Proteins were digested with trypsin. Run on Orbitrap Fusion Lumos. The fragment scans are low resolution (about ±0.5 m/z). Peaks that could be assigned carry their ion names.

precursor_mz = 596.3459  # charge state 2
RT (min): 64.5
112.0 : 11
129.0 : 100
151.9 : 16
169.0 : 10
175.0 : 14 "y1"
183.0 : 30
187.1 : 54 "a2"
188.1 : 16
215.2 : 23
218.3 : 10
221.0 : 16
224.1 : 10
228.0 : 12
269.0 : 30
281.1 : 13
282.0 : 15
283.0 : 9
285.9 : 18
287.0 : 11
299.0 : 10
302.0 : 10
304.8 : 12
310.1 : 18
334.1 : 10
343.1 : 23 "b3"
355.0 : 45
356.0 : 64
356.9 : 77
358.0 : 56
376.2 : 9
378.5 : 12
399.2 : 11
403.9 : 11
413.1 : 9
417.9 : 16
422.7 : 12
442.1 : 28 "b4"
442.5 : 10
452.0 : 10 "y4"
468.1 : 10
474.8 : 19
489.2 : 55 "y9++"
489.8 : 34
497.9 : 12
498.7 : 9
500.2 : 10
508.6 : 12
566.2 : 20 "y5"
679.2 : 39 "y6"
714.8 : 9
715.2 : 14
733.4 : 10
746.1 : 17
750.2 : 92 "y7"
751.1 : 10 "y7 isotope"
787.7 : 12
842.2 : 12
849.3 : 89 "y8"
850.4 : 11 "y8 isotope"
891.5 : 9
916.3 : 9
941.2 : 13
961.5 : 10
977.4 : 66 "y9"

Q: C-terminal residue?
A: Arginine, symbol R.

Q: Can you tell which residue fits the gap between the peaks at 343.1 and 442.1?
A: The difference is 99.0, which corresponds to valine (V), residue mass 99.1.

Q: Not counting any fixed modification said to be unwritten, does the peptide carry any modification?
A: None.

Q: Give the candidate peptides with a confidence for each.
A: TIKVAINGYGR (0.99)

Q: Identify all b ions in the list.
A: b3 and b4.